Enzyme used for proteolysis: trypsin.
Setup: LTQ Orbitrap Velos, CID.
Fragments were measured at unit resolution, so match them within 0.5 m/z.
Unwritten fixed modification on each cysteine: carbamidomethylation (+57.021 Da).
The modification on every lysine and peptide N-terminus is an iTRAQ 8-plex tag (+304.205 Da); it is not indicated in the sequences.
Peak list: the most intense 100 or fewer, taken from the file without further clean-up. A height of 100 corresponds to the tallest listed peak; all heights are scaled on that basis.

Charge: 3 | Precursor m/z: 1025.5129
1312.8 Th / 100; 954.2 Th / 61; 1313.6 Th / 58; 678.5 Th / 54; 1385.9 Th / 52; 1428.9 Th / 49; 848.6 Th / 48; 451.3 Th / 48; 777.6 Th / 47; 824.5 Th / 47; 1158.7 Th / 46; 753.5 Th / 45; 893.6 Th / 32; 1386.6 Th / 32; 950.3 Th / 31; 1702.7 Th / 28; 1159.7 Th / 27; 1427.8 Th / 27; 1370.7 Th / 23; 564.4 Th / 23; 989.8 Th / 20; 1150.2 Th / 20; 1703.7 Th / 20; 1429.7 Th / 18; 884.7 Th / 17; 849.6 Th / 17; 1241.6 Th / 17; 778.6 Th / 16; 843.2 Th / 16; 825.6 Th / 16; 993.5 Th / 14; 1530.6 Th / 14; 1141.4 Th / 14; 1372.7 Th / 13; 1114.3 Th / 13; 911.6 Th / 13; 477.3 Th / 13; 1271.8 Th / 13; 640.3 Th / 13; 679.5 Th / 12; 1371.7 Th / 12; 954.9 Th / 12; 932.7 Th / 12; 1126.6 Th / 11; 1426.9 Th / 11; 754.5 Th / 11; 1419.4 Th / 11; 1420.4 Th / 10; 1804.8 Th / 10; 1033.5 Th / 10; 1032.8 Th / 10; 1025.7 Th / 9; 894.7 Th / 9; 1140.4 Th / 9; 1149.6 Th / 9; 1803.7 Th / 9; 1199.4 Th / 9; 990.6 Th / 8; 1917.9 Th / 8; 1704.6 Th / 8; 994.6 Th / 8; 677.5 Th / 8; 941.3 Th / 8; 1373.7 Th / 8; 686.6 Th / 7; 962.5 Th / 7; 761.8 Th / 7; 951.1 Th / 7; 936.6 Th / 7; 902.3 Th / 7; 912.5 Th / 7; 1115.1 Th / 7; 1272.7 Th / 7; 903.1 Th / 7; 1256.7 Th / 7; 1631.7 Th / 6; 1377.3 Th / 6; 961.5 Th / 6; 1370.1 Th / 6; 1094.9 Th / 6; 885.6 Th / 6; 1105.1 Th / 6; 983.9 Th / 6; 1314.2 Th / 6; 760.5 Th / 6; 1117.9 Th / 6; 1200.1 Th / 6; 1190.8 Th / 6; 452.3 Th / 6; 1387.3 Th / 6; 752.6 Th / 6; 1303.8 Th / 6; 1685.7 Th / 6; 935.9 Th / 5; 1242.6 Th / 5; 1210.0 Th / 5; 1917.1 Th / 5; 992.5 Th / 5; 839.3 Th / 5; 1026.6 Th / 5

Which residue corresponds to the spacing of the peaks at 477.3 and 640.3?
The match is tyrosine (Y): gap 163.0, residue mass 163.1.

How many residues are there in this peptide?
Length: 22 residues.

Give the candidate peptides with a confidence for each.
{"GDYIASNTDECTATLM[+15.9949]YAVNLK": "confident, 99%"}

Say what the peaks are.
b21(2+) (1312.8), y3 (678.5), y5 (848.6), y1 (451.3), y4 (777.6), b5 (824.5), y7 (1158.7), b4 (753.5), b14-H2O(2+) (893.6), b15-H2O(2+) (950.3), b13 (1702.7), y7 iso1 (1159.7), b10 (1370.7), y2 (564.4), b13 iso1 (1703.7), y5 iso1 (849.6), b9 (1241.6), y4 iso1 (778.6), b13-H2O(2+) (843.2), b5 iso1 (825.6), b11 (1530.6), y9 (1372.7), b17(2+) (1114.3), b6 (911.6), b2 (477.3), y8 (1271.8), b3 (640.3), y3 iso1 (679.5), b10 iso1 (1371.7), b8 (1126.6), y10-NH3 (1426.9), b4 iso1 (754.5), b14 iso1 (1804.8), b16(2+) (1032.8), b18(2+) (1149.6), b14 (1803.7), b19(2+) (1199.4), y9 iso1 (1373.7), b6 iso1 (912.5), y8 iso1 (1272.7), b12 (1631.7), b17-H2O(2+) (1105.1), y4-NH3 (760.5), y1 iso1 (452.3), b21-H2O(2+) (1303.8), b9 iso1 (1242.6), b15 (1917.1)